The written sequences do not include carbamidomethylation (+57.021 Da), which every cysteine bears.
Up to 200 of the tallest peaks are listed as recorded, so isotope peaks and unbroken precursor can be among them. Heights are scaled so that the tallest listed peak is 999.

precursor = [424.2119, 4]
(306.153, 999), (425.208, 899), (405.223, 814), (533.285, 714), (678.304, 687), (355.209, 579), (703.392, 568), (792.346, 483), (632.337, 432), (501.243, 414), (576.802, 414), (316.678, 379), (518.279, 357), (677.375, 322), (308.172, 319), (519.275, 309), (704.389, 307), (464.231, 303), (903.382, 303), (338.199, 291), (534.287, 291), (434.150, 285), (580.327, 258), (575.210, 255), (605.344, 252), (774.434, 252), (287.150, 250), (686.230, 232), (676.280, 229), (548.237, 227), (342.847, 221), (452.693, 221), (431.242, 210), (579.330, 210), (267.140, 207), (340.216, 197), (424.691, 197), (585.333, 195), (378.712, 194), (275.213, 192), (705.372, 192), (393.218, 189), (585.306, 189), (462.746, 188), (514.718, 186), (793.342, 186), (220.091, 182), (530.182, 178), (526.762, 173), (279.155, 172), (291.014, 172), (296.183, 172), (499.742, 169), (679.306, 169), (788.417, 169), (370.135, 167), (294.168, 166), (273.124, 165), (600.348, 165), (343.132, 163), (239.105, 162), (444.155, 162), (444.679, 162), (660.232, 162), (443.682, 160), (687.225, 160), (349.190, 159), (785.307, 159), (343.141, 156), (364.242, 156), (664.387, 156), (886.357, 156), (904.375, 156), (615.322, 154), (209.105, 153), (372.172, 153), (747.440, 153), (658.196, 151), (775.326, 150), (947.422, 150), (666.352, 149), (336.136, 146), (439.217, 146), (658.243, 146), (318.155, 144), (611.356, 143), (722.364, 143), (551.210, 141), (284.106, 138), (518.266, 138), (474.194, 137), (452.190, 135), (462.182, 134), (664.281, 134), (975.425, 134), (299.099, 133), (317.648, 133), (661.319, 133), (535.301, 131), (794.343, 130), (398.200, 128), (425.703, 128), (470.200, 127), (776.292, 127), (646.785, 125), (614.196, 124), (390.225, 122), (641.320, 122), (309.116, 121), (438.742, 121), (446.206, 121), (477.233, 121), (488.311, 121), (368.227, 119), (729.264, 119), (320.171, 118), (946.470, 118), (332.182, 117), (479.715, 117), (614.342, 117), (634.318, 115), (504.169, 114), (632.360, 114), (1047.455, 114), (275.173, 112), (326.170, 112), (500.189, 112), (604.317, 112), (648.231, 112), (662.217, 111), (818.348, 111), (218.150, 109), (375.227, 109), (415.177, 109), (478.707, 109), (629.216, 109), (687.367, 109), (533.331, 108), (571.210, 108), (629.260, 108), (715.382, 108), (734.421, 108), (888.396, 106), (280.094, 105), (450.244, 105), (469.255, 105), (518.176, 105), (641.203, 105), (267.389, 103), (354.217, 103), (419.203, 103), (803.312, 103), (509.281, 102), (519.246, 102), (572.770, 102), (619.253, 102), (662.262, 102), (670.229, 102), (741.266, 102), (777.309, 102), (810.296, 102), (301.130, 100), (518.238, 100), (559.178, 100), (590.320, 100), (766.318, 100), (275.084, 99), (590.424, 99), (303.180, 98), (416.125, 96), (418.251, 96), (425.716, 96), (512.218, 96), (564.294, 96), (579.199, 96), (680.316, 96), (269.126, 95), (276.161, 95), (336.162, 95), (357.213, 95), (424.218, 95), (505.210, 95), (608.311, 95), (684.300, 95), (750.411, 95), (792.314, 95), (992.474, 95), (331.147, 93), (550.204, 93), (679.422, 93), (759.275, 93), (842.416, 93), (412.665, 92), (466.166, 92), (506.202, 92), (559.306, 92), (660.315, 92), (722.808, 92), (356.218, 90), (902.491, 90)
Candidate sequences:
1) PAHVQVAAQNCYHAK	0.99
Chemical formula: C73H112N24O21S
Calculated monoisotopic mass: 1692.8155 Da
Intensity explained: 26%
Bonds covered: 11 of 14
Stretches of unproven order: P1-H3, A14-K15
Interpreted peaks: 306.153: b(3); 405.223: b(4); 533.285: b(5); 678.304: y(5); 355.209: y(3); 703.392: b(7); 792.346: y(6); 501.243: y(4)-NH3; 316.678: b(6)(2+); 308.172: b(6)-NH3(2+); 704.389: b(7) isotope; 903.382: y(7)-NH3; 534.287: b(5) isotope; 774.434: b(8); 267.140: b(5)(2+); 378.712: b(8)-H2O(2+); 679.306: y(5) isotope; 615.322: b(6)-NH3; 775.326: y(6)-NH3; 518.266: y(4); 452.190: y(7)-NH3(2+); 661.319: b(12)-H2O(2+); 614.342: b(6)-H2O; 632.360: b(6); 218.150: y(2); 572.770: y(10)-NH3(2+); 680.316: y(5) 2nd isotope; 331.147: y(8)(3+); 902.491: b(9)

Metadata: The sample was obtained from Adineta vaga. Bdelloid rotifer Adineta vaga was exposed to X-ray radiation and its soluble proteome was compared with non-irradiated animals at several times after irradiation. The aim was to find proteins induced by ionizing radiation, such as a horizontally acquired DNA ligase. Digestion: trypsin. The data come from timsTOF Pro.